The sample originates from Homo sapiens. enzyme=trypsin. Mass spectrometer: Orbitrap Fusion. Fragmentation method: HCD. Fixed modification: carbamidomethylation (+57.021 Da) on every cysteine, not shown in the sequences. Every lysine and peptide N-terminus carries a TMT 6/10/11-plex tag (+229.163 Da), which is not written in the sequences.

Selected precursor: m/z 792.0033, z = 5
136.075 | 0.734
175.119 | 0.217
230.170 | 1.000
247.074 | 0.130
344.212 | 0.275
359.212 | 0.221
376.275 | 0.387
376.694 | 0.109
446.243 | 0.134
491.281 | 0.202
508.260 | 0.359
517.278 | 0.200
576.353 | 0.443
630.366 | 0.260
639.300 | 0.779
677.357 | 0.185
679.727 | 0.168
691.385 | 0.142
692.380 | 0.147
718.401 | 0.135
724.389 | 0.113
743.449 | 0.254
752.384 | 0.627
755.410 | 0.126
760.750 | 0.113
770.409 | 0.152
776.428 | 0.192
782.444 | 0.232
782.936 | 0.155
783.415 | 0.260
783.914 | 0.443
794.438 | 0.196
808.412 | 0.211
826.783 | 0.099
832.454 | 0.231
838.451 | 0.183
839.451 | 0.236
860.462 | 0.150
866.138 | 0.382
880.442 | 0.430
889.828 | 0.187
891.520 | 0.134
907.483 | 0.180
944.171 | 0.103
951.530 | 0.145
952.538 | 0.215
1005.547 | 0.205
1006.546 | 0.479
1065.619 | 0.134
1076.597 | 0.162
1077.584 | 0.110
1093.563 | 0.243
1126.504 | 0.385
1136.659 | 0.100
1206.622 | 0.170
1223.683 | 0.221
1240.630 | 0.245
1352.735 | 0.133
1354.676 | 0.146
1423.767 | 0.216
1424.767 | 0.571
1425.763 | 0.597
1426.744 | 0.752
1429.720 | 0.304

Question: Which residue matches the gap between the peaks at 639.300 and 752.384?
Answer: Observed difference: 113.084. Matching residue: leucine or isoleucine (L/I). Residue mass: 113.084.

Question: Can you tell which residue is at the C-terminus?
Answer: K, that is, lysine.

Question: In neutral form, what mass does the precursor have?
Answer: Computed: 3954.980 Da. Method: (m/z − 1.00728) × 5.

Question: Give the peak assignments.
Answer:
mz,ion
376.275,y1
679.727,y11+++
1076.597,y12++
760.750,y13+++
794.438,y14+++
832.454,y15+++
866.138,y16+++
944.171,y18+++
508.260,b2
639.300,b3
752.384,b4
880.442,b5
1126.504,b7
344.212,y4-H2O++
724.389,a4
136.075,imm. Y
230.170,intact tag

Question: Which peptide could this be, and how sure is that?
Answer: YDMLQMDYATNTQDEEETKKEESLK [secure, 99%]

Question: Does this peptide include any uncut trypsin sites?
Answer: The peptide has 2, after K19 and K20.